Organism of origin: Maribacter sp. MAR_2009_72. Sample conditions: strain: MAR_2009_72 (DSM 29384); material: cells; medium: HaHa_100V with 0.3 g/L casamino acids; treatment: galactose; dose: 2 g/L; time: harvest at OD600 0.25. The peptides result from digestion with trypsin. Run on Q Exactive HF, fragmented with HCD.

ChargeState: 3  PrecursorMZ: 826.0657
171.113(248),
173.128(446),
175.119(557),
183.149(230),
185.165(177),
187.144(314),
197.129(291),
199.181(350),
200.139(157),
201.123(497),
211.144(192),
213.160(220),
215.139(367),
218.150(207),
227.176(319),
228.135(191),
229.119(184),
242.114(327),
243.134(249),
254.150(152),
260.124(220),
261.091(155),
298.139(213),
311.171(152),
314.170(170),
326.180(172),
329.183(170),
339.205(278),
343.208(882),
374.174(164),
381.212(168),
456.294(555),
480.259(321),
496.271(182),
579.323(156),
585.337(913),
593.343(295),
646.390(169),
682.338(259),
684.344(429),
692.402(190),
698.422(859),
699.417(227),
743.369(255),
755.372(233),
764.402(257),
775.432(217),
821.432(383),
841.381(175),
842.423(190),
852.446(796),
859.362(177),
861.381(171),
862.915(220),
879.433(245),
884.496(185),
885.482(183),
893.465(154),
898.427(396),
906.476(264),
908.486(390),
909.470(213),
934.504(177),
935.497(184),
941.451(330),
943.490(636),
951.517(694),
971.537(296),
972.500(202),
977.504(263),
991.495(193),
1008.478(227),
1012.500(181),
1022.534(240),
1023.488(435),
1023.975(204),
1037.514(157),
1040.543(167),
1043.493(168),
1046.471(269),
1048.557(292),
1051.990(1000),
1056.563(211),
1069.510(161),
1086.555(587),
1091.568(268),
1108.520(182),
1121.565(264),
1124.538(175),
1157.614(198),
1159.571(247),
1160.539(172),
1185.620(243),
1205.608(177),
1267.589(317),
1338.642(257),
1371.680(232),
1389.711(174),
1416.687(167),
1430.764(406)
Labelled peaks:
175.119  y1
326.180  y3-NH3
343.208  y3
374.174  internal MEL
456.294  y4
585.337  y5
698.422  y6
743.369  y13-NH3²⁺
861.381  b7
884.496  y7
971.537  y8
1086.555  y9
1185.620  y10
1371.680  y12
Matches:
- WVDTVMELMDAVDSWIELPAR, almost certain, 99%
Modifications: none
Formula: C111H170N26O34S2
Error: -2.5 ppm
Share of listed intensity explained: 21%
Backbone bonds with an ion: 11 of 20
Observed mass: 2475.175 Da
Stretches of unproven order: W1-E7, L8-M9, D10-A11, P19-A20